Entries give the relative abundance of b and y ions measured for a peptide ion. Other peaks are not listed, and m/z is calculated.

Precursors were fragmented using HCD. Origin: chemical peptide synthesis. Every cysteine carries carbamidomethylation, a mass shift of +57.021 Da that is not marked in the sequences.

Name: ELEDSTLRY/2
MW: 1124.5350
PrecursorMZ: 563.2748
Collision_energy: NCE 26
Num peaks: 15
182.081 14 y1
243.134 25 b2
320.177 3 y5++
338.182 30 y2
372.177 4 b3
442.211 6 y7++
451.266 27 y3
487.203 1 b4
498.753 4 y8++
552.314 36 y4
639.346 53 y5
754.373 92 y6
883.416 100 y7
944.468 2 b8
996.500 6 y8

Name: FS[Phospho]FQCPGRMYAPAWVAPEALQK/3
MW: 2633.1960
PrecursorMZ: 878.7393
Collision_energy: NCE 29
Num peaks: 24
147.113 9 y1
275.171 7 y2
315.074 3 b2
343.198 11 y6++
388.255 5 y3
459.293 7 y4
521.290 5 y9++
588.335 3 y5
605.335 30 y11++
640.854 7 y12++
677.759 4 b10++
685.388 99 y6
756.425 100 y7
797.323 8 b13++
855.493 60 y8
890.362 6 b14++
942.993 29 y17++
1023.008 16 y18++
1041.573 38 y9
1087.038 6 y19++
1112.610 12 y10
1209.663 43 y11
1280.700 8 y12
1425.548 8 b11

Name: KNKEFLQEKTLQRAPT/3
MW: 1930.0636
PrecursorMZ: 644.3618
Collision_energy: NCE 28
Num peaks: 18
217.118 60 y2
243.145 20 b2
444.257 10 y4
457.775 20 y8++
572.315 50 y5
573.319 50 b9++
623.843 20 b10++
685.399 50 y6
716.401 30 y12++
760.435 10 b6
780.923 40 y13++
786.447 100 y7
844.970 60 y14++
857.984 20 b14++
901.992 80 y15++
914.542 20 y8
1017.536 20 b8
1043.584 20 y9

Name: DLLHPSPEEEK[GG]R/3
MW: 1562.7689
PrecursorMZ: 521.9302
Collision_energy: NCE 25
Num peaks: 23
175.119 9 y1
229.118 43 b2
332.177 13 b6++
338.175 7 y4++
342.202 7 b3
380.703 10 b7++
417.257 32 y2
445.224 23 b8++
451.222 46 y6++
479.261 39 b4
509.746 17 b9++
543.265 60 y8++
546.299 59 y3
611.794 34 y9++
663.346 60 b6
668.336 69 y10++
675.342 100 y4
724.878 24 y11++
804.385 22 y5
889.441 32 b8
901.437 12 y6
1018.484 11 b9
1085.522 31 y8

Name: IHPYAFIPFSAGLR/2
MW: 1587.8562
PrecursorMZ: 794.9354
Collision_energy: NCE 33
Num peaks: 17
175.119 8 y1
251.150 90 b2
345.224 1 y3
348.203 3 b3
503.294 2 y5
582.303 2 b5
650.362 2 y6
669.864 4 y12++
729.372 13 b6
738.393 3 y13++
747.415 45 y7
842.456 2 b7
860.499 10 y8
1007.567 12 y9
1078.604 16 y10
1241.668 9 y11
1338.720 100 y12

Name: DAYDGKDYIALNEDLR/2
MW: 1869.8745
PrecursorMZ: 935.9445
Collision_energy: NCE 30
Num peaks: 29
175.119 27 y1
187.071 6 b2
288.203 89 y2
350.135 7 b3
403.230 11 y3
465.162 13 b4
522.183 6 b5
532.273 9 y4
646.315 32 y5
650.278 9 b6
675.357 15 y11++
703.867 46 y12++
759.400 30 y6
761.381 30 y13++
765.305 32 b7
830.437 100 y7
842.912 29 y14++
878.431 40 y15++
928.368 13 b8
943.521 52 y8
1041.452 8 b9
1106.584 48 y9
1112.490 11 b10
1221.611 82 y10
1225.573 6 b11
1349.706 9 y11
1406.727 17 y12
1521.754 12 y13
1583.686 11 b14

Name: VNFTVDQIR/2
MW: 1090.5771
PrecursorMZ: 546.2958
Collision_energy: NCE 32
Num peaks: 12
175.119 14 y1
214.119 81 b2
288.203 6 y2
361.187 9 b3
416.262 32 y3
439.740 2 y7++
462.235 2 b4
531.289 49 y4
630.357 83 y5
731.405 95 y6
878.473 100 y7
992.516 22 y8

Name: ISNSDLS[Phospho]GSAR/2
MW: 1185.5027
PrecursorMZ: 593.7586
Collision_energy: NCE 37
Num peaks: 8
175.119 95 y1
201.123 74 b2
246.156 25 y2
333.188 21 y3
390.210 100 y4
557.208 29 y5
785.319 14 y7
1073.426 18 y10

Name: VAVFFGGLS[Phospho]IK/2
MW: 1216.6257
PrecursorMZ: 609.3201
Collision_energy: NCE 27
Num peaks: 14
147.113 7 y1
171.113 71 b2
270.181 56 b3
417.250 8 b4
427.195 5 y3
474.733 8 y8++
559.786 7 y10++
564.318 6 b5
597.301 10 y5
654.322 56 y6
801.391 87 y7
948.459 100 y8
1047.527 40 y9
1118.565 15 y10

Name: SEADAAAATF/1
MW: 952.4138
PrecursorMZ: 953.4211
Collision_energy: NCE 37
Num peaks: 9
166.086 11 y1
217.082 100 b2
267.134 21 y2
288.119 61 b3
338.171 1 y3
403.146 55 b4
474.183 32 b5
545.220 22 b6
616.257 7 b7

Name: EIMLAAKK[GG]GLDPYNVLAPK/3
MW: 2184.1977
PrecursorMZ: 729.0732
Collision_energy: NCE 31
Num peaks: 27
147.113 7 y1
243.134 76 b2
244.166 71 y2
315.203 28 y3
374.174 36 b3
428.287 12 y4
451.261 50 y8++
487.258 8 b4
508.774 4 y9++
527.355 7 y5
558.296 4 b5
641.398 14 y6
642.853 4 b11++
714.896 11 y12++
757.428 9 b7
778.943 24 y13++
804.461 13 y7
814.462 49 y14++
849.981 100 y15++
901.514 90 y8
906.523 58 y16++
972.043 72 y17++
1016.541 30 y9
1129.625 9 y10
1186.647 19 y11
1284.698 4 b11
1428.785 6 y12

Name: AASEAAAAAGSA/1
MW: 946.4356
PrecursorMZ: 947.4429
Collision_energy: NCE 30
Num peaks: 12
143.081 6 b2
305.146 7 y4
359.156 30 b4
376.183 5 y5
430.193 45 b5
447.220 13 y6
501.230 79 b6
572.267 100 b7
643.305 74 b8
714.342 23 b9
771.363 8 b10
858.395 8 b11

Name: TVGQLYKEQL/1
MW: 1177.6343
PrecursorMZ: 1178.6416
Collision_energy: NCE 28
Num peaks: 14
201.123 4 b2
260.160 3 y2
386.203 21 b4
389.203 4 y3
499.287 28 b5
517.298 73 y4
662.351 33 b6
680.361 52 y5
790.446 29 b7
793.445 21 y6
919.488 100 b8
921.504 4 y7
978.525 42 y8
1047.547 76 b9